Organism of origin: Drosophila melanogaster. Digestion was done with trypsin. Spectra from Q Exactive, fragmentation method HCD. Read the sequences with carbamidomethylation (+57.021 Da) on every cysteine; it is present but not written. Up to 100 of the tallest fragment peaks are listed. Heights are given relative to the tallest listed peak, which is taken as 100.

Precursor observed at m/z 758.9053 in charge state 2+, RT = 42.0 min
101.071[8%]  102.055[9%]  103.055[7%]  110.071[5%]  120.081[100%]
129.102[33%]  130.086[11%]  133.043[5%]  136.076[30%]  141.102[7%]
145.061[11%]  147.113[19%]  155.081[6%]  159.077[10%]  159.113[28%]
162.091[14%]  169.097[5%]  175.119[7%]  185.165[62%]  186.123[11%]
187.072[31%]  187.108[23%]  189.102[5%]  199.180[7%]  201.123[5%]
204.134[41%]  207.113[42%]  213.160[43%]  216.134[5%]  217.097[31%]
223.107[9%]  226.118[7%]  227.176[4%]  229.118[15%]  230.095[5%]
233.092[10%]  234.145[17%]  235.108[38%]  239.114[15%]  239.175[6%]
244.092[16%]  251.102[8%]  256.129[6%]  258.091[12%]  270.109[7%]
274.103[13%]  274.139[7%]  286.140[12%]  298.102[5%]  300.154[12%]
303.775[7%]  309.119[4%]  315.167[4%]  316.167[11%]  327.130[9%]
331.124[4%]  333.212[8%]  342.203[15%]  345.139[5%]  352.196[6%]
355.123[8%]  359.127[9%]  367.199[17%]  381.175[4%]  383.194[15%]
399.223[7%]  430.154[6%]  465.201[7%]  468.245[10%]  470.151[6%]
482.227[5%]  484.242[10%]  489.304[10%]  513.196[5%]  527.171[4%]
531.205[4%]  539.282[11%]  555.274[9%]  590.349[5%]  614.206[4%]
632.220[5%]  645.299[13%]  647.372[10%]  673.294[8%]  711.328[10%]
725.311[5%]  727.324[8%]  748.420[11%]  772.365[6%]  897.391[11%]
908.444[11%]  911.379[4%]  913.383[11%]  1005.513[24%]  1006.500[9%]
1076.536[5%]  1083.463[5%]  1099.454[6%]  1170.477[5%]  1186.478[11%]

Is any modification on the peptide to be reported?
Modifications to report: none.

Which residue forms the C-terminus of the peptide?
It is lysine (K).

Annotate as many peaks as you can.
y1-H2O: 129.10
y1-NH3: 130.09
C(cam) immonium: 133.04
y1: 147.11
a2: 185.17
b2: 213.16
y2-H2O: 216.13
y2: 234.15
y3: 333.21
y5: 489.30
y6: 590.35
y7: 647.37
y8: 748.42
y9: 908.44
y10: 1005.51
y11: 1076.54

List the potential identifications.
VLLDAPCTGTGVVSK, 99%